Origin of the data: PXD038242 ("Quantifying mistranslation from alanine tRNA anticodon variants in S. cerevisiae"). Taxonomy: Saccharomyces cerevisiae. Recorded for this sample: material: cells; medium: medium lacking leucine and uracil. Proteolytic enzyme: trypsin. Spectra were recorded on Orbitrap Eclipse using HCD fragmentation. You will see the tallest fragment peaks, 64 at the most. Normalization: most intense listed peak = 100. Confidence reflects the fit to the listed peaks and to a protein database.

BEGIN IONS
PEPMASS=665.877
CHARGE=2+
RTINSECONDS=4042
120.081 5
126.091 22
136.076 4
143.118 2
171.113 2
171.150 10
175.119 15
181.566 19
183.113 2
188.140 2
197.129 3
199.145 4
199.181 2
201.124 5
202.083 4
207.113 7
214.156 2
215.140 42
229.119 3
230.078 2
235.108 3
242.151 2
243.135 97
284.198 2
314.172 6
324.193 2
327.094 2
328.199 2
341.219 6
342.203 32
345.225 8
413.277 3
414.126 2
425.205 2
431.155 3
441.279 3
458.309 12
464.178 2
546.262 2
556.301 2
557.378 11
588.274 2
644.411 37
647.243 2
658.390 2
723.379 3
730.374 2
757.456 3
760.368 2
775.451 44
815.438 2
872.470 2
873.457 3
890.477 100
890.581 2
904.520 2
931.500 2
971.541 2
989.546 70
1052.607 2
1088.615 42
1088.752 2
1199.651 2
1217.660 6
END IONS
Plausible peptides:
1) LEVVDMSVLK[+42.0106]R (0.99)
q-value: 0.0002 | From protein: Uncharacterized peptidase YFR006W (YFR006W, P43590) | Residues: 473-483 | Protein's organism: Saccharomyces cerevisiae | Precursor neutral mass: 1329.739 Da | Stretches of unproven order: none
Peak annotations: 126.091 = imm. K(ac)-NH3; 143.118 = imm. K(ac); 171.150 = int. VV-CO; 175.119 = y1; 199.145 = int. VV; 201.124 = int. EV-CO; 215.140 = a2; 229.119 = int. EV; 243.135 = b2; 284.198 = int. LK[+42.0106]; 314.172 = int. VVD; 324.193 = b3-H2O; 328.199 = y2-NH3; 342.203 = b3; 345.225 = y2; 458.309 = y3; 556.301 = b5; 557.378 = y4; 644.411 = y5; 775.451 = y6; 872.470 = y7-H2O; 873.457 = y7-NH3; 890.477 = y7; 971.541 = y8-H2O; 989.546 = y8; 1088.615 = y9; 1199.651 = y10-H2O; 1217.660 = y10